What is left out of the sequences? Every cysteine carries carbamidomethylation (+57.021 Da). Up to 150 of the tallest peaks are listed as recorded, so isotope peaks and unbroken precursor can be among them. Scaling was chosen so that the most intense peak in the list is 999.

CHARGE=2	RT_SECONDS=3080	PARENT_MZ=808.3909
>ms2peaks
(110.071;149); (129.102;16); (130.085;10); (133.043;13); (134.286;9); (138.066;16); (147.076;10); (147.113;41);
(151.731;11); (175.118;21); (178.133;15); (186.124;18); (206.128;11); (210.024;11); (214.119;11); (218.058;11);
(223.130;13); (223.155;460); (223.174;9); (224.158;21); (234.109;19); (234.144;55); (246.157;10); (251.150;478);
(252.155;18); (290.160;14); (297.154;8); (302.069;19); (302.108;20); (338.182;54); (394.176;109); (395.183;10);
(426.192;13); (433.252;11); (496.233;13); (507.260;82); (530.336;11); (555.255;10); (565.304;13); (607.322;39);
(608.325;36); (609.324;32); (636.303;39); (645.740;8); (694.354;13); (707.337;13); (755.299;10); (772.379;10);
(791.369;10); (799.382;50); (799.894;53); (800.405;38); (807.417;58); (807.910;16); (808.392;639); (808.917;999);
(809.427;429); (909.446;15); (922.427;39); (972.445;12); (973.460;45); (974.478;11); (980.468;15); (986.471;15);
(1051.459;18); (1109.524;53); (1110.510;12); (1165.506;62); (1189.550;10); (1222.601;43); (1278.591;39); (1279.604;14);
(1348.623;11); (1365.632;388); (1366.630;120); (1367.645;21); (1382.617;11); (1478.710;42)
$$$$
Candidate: HISLNENTAELCSK (prob. 99%)
Monoisotopic mass: 1614.7672 Da; Mass error: +0.0 ppm; Matched intensity: 60%; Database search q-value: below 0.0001; Protein match: Beta-ketoacyl-[acyl-carrier-protein] synthase III (fabH, A0A3Q8CX95); Organism: Liquorilactobacillus hordei; Order not fixed by the main ion series: N7-T8
Annotation: 110.071 H immonium, 129.102 y1-H2O, 130.085 y1-NH3, 133.043 C(cam) immonium, 147.113 y1, 223.155 a2, 224.158 a2+i, 234.144 y2, 251.150 b2, 252.155 b2+i, 338.182 b3, 394.176 y3, 395.183 y3+i, 433.252 b4-H2O, 507.260 y4, 555.255 b10^2, 565.304 b5, 636.303 y5, 694.354 b6, 707.337 y6, 791.369 b7-NH3, 799.382 p-H2O^2, 808.392 p^2, 909.446 b8, 922.427 y8, 980.468 b9, 1051.459 y9, 1109.524 b10, 1165.506 y10, 1222.601 b11, 1278.591 y11, 1279.604 y11+i, 1348.623 y12-NH3, 1365.632 y12, 1366.630 y12+i, 1382.617 b12, 1478.710 y13

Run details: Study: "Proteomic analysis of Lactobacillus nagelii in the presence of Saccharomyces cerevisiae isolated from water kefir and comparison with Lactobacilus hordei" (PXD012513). Recorded for this sample: organism: Liquorilactobacillus hordei; strain: TMW 1.1822; material: whole culture cells; treatment: none (single culture); time: 10 hour; medium: water kefir medium. Proteolysis: trypsin. Mass spectrometer: Q Exactive HF. Fragmentation method: HCD.